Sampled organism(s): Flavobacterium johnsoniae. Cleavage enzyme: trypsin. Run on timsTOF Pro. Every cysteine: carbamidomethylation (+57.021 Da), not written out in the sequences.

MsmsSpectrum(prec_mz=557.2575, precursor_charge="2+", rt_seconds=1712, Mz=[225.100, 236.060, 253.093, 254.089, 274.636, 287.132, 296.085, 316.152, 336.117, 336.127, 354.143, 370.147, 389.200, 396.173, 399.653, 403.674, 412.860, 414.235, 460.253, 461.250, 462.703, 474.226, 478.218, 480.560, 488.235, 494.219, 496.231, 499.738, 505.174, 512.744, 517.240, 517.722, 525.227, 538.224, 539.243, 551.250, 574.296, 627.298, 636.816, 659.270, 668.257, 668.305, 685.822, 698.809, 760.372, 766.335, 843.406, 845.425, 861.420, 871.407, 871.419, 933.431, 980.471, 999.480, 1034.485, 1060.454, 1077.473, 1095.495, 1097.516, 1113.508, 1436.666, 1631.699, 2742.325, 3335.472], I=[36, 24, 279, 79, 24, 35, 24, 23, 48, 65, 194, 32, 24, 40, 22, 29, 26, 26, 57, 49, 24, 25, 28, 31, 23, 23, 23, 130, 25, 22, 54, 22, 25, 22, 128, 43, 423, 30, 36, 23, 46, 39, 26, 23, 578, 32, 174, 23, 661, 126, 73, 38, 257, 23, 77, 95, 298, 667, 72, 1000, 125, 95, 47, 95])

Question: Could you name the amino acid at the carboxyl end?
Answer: Arginine, symbol R.

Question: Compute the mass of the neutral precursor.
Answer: 1112.500 Da, the result of (m/z minus 1.00728) times 2.

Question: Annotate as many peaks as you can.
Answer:
- 225.100: a2
- 253.093: b2
- 287.132: y2-NH3
- 336.127: b3-H2O
- 354.143: b3
- 460.253: y4
- 499.738: y8++
- 574.296: y5
- 760.372: y6
- 843.406: y7-H2O
- 861.420: y7
- 980.471: y8-H2O
- 1113.508: precursor

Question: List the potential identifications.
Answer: DHTWNGVER [high, 99%]

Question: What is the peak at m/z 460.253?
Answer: The peak at m/z 460.253 comes from y4, that is, the last 4 residues (GVER), charge 1+.